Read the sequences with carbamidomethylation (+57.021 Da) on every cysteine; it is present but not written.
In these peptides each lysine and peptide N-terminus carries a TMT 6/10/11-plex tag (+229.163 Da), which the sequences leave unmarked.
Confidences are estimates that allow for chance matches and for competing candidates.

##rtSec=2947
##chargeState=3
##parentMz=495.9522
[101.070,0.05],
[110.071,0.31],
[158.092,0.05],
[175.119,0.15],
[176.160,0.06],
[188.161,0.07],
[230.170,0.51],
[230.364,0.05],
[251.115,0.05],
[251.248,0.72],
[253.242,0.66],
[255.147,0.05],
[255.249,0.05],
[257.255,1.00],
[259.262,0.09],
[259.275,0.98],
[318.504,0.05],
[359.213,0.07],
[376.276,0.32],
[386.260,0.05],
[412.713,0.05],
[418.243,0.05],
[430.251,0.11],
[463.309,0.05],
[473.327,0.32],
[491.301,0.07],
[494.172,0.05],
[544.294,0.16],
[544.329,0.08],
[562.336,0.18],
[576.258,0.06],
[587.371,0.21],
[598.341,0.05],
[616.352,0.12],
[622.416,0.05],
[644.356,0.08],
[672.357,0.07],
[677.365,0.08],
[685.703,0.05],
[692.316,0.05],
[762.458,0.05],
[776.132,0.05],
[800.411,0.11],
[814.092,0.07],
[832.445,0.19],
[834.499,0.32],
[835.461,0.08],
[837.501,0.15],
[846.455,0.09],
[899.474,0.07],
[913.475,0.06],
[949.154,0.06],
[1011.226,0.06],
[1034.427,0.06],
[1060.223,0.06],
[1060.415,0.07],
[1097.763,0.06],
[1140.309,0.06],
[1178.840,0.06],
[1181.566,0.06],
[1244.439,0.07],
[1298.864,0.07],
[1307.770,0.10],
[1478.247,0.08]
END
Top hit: EANQQVNPK - 0.99
Molecular formula: C58[13C]8H110N16[15N]2O20
Monoisotopic mass: 1484.8353 Da
Cleavages seen: 8 of 8
Precursor neutral mass: 1484.835 Da
Order not fixed by the main ion series: none
Labelled peaks:
Imm-Q	101.07
cleaved tag	230.17
b1	359.21
y1	376.28
b2	430.25
y2	473.33
b3	544.29
y3	587.37
a4	644.36
b4	672.36
b5	800.41
b6	899.47

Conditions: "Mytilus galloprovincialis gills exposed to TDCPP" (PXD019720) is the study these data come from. Sample origin: Mytilus galloprovincialis. The digesting enzyme was trypsin. Analysis was carried out on LTQ Orbitrap Elite.